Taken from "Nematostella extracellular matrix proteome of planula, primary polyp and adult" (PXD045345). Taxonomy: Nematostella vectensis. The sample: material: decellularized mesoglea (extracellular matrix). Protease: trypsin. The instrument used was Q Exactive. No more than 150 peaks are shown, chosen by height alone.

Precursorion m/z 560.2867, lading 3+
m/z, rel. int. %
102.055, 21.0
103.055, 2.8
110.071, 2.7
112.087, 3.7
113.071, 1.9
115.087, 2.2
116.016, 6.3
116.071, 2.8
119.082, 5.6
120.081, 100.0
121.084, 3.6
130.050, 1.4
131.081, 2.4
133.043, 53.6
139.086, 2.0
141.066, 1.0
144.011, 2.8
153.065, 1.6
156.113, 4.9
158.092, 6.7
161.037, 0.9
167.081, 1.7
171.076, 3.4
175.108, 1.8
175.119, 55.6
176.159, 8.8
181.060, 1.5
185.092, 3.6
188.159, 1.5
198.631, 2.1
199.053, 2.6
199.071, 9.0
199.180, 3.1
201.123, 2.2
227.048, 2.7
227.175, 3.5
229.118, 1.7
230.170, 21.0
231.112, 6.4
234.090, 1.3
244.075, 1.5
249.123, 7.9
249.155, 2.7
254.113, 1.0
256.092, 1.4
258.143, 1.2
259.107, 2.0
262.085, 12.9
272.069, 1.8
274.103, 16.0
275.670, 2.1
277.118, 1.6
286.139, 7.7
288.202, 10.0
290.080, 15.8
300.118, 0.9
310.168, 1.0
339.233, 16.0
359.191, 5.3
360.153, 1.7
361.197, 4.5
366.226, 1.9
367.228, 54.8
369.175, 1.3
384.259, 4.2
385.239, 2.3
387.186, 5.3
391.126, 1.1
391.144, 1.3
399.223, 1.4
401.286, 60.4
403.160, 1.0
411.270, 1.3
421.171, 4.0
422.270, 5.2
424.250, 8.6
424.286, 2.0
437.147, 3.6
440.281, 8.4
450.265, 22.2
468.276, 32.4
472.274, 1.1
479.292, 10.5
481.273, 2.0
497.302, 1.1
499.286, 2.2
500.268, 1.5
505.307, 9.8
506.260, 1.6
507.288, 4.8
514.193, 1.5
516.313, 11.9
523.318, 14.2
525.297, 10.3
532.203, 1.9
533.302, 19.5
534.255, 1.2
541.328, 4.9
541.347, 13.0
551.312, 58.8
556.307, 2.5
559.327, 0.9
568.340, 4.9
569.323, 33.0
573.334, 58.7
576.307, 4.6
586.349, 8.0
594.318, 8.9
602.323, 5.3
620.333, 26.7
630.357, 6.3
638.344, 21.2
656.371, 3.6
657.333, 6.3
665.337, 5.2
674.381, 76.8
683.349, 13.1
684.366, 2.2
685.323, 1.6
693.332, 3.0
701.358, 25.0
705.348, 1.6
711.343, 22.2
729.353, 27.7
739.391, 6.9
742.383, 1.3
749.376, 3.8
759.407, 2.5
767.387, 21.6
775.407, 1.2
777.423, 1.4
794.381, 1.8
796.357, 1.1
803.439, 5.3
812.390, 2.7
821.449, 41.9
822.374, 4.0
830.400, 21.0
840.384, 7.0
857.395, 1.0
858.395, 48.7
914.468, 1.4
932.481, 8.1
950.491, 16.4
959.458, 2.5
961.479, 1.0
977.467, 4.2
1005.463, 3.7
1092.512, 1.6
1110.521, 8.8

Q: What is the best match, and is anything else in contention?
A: [+229.1629]-HTTC[+57.0215]EFTGDILR
Estimated probability: 99%

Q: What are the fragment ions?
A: 102.06 -> Imm-E; 110.07 -> Imm-H; 112.09 -> Imm-R-NH3; 120.08 -> Imm-F; 121.08 -> Imm-F iso1; 133.04 -> Imm-C(cam); 158.09 -> y1-NH3; 175.12 -> y1; 199.18 -> int IL-CO; 201.12 -> int DI-CO; 227.18 -> int IL; 229.12 -> int DI; 230.17 -> whole tag; 231.11 -> int FT-H2O; 234.09 -> int TC[+57.0215]-CO; 244.08 -> int TC[+57.0215]-H2O; 249.12 -> int FT; 256.09 -> int TGD-H2O; 259.11 -> int EF-H2O; 262.09 -> int TC[+57.0215]; 272.07 -> int C[+57.0215]E-H2O; 274.10 -> int TGD; 277.12 -> int EF; 286.14 -> int GDI; 288.20 -> y2; 290.08 -> int C[+57.0215]E; 339.23 -> a1; 367.23 -> b1; 384.26 -> y3-NH3; 387.19 -> int TGDI; 391.13 -> int TC[+57.0215]E; 399.22 -> int GDIL; 401.29 -> y3; 421.17 -> int FTGD; 437.15 -> int C[+57.0215]EF; 440.28 -> a2; 450.27 -> b2-H2O; 468.28 -> b2; 499.29 -> y4-NH3; 516.31 -> y4; 541.33 -> a3; 551.31 -> b3-H2O; 556.31 -> y5-NH3; 569.32 -> b3; 573.33 -> y5; 656.37 -> y6-H2O; 674.38 -> y6; 701.36 -> a4; 711.34 -> b4-H2O; 729.35 -> b4; 803.44 -> y7-H2O; 821.45 -> y7; 830.40 -> a5; 840.38 -> b5-H2O; 858.40 -> b5; 932.48 -> y8-H2O; 950.49 -> y8; 977.47 -> a6; 1005.46 -> b6; 1092.51 -> y9-H2O; 1110.52 -> y9